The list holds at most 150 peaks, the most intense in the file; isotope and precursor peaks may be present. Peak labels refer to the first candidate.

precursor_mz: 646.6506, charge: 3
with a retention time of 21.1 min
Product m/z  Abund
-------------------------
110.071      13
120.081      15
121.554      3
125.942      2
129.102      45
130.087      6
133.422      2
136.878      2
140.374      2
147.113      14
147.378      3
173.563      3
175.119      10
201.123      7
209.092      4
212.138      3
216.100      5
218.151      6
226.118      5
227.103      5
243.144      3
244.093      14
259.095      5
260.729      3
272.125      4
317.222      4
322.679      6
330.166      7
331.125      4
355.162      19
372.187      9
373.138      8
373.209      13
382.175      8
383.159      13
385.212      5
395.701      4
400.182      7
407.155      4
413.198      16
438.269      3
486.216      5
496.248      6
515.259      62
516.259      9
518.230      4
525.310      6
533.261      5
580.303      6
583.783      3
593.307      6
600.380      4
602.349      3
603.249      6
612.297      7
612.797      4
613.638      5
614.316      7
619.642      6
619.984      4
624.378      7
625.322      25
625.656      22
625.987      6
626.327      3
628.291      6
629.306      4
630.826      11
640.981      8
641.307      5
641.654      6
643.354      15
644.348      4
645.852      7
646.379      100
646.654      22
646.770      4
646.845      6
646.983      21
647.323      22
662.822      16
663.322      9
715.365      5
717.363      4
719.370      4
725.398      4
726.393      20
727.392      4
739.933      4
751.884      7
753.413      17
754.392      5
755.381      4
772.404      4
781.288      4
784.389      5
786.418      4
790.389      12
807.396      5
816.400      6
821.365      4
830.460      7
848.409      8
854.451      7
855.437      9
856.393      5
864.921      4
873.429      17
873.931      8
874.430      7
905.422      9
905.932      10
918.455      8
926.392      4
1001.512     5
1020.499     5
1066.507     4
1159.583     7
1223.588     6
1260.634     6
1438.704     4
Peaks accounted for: 515.259 is y(4)+; 625.322 is parent-CH4SO+++; 625.656 is parent-CH4SO+++ isotope; 647.323 is parent+++ 2nd isotope; 646.654 is parent+++; 646.983 is parent+++ isotope; 726.393 is y(6)-CH4SO+; 355.162 is b(3)-NH3+; 873.429 is b(8)+; 662.822 is y(11)++; 643.354 is y(5)+; 120.081 is Imm-F; 790.389 is y(6)+; 630.826 is y(11)-CH4SO++; 905.932 is y(15)++ isotope; 175.119 is y(1)+; 372.187 is b(3)+; 663.322 is y(11)++ isotope; 905.422 is y(15)++; 516.259 is y(4)+ isotope; 918.455 is y(7)+; 848.409 is y(14)++; 640.981 is parent-NH3+++; 373.138 is int(NEE); 874.430 is b(8)+ isotope; 854.451 is y(7)-CH4SO+; 1159.583 is y(10)-CH4SO+; 614.316 is b(5)+; 612.297 is y(10)++; 1223.588 is y(10)+; 1260.634 is y(11)-CH4SO+; 625.987 is parent-CH4SO+++ 2nd isotope; 226.118 is b(2)-NH3+; 856.393 is b(8)-NH3+; 1001.512 is y(8)-CH4SO+; 1020.499 is b(9)+; 715.365 is b(6)+; 533.261 is y(8)++; 727.392 is y(6)-CH4SO+ isotope; 719.370 is y(12)++; 395.701 is y(6)++; 612.797 is y(10)++ isotope; 583.783 is y(9)++; 243.144 is b(2)+
Top hit: KNEEITGTFQM[Oxidation]KPNER - high
Mods: oxidation on M11
Chemical formula: C81H132N24O29S
Monoisotopic mass: 1936.9313 Da
Matched intensity: 46%
Cleavages seen: 13 of 15
Stretches of unproven order: P13-E15
Probable second peptide in the scan: KPVAEVEPEETEVKPEK, charge 3, m/z 646.67; its peaks: 147.113 is y(1)+; 373.209 is y(3)+; 624.378 is b(6)+; 753.413 is b(7)+; 830.460 is y(7)+

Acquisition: The sample was sourced from Drosophila melanogaster. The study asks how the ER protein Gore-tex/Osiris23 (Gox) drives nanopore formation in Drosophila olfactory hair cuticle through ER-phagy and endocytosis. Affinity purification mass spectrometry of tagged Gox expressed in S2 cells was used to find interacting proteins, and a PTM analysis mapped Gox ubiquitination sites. Recorded for this sample: strain: Schneider 2 (S2) cells; material: cultured cells; medium: Sf-900II serum-free medium. The digest was prepared with trypsin.